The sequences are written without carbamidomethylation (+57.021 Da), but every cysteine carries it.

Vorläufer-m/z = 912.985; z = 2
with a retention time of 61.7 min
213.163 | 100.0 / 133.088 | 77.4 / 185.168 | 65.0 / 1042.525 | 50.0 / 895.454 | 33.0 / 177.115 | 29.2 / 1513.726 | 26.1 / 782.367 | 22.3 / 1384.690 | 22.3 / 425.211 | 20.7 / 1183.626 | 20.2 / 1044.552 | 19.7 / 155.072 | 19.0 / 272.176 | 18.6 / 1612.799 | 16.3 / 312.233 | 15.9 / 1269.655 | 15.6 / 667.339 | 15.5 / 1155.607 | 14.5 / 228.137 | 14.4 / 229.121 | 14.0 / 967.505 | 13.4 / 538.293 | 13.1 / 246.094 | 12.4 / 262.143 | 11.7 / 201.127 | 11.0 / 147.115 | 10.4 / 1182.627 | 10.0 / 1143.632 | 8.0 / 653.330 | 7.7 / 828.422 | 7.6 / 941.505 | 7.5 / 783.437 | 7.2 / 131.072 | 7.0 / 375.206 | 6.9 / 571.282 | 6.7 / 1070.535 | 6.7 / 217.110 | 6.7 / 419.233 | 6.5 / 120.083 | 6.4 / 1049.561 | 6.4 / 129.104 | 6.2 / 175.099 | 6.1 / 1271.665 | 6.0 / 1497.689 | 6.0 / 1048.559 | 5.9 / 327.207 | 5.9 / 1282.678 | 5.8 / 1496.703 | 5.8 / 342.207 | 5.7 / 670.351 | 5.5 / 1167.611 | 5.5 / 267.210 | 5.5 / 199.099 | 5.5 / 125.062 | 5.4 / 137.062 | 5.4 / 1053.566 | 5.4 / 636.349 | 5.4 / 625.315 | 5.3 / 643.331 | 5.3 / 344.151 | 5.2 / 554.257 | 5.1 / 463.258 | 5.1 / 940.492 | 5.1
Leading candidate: VLVEDNLFLDELYDK 99%
Modifications: none; Elemental formula: C84H129N17O28; Matched intensity: 59%; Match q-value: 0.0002; Source protein: Toxic anion resistance protein (yaaN, A0A1D2LUV1); Residues whose order the peaks leave open: V1-L2
Ions assigned: imm. F at 120.083; y(1)-H2O at 129.104; y(1) at 147.115; a(2) at 185.168; int VE-CO at 201.127; b(2) at 213.163; int NL at 228.137; int VE at 229.121; y(2) at 262.143; b(3) at 312.233; int LVE at 342.207; int VED at 344.151; int NLF at 375.206; y(3) at 425.211; y(4) at 538.293; b(6)-NH3 at 653.330; y(5) at 667.339; b(6) at 670.351; y(6) at 782.367; b(7) at 783.437; y(7) at 895.454; y(8) at 1042.525; y(9) at 1155.607; y(10) at 1269.655; y(11) at 1384.690; y(12)-NH3 at 1496.703; y(12) at 1513.726; y(13) at 1612.799

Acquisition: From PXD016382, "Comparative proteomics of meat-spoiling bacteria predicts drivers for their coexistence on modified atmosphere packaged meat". Conditions of this sample: material: bacterial cells; medium: meat simulation medium; time: exponential growth phase. Protease used: trypsin. Spectra were recorded on Q Exactive HF-X using HCD fragmentation.